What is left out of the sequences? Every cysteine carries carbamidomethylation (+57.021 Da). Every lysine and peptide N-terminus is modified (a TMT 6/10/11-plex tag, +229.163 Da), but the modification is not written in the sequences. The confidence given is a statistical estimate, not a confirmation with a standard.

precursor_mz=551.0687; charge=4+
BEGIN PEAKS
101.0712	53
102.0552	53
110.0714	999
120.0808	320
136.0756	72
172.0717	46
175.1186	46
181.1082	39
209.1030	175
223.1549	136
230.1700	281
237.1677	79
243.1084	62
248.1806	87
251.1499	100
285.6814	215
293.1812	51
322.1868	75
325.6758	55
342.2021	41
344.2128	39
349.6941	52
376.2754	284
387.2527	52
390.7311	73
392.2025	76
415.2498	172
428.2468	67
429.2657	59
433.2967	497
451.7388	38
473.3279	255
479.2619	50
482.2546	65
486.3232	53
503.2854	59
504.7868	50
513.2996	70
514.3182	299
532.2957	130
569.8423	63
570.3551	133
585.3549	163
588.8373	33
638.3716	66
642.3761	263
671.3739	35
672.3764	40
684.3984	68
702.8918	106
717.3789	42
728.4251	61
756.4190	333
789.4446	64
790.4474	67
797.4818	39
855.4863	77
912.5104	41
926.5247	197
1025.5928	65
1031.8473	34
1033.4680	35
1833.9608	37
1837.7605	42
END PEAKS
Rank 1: GGAVAGNVAHILDLNHGK, confident, 99%
Modifications: only the fixed ones
Formula: C91[13C]8H163N27[15N]2O27
Calculated mass: 2200.2482 Da
Error: -1.2 ppm
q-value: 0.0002
Explained peaks: 110.0714 is immonium H, 172.0717 is internal GN, 181.1082 is internal AH-CO, 209.1030 is internal AH, 223.1549 is internal HI-CO, 230.1700 is whole tag, 243.1084 is internal AGN, 251.1499 is internal HI, 285.6814 is y3²⁺, 322.1868 is internal AHI, 342.2021 is internal ILD, 344.2128 is b2, 376.2754 is y1, 387.2527 is a3, 390.7311 is y5-NH3²⁺, 415.2498 is b3, 433.2967 is y2, 479.2619 is internal HILD, 486.3232 is a4, 504.7868 is y7-NH3²⁺, 513.2996 is y7²⁺, 514.3182 is b4, 532.2957 is b10²⁺, 569.8423 is y8²⁺, 570.3551 is y3, 585.3549 is b5, 588.8373 is b11²⁺, 638.3716 is y9²⁺, 642.3761 is b6, 684.3984 is y4, 702.8918 is b13²⁺, 728.4251 is a7, 756.4190 is b7, 797.4818 is y5, 855.4863 is b8, 912.5104 is y6, 926.5247 is b9, 1025.5928 is y7

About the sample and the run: The biological source of the sample is Mus musculus. Recorded for this sample: material: primary lung fibroblasts; tmt channels: control, hypoosmotic, hyperosmotic, low temperature, high temperature (duplicates) mixed in one run. The proteins had been digested by trypsin. Measured on Q Exactive (HCD).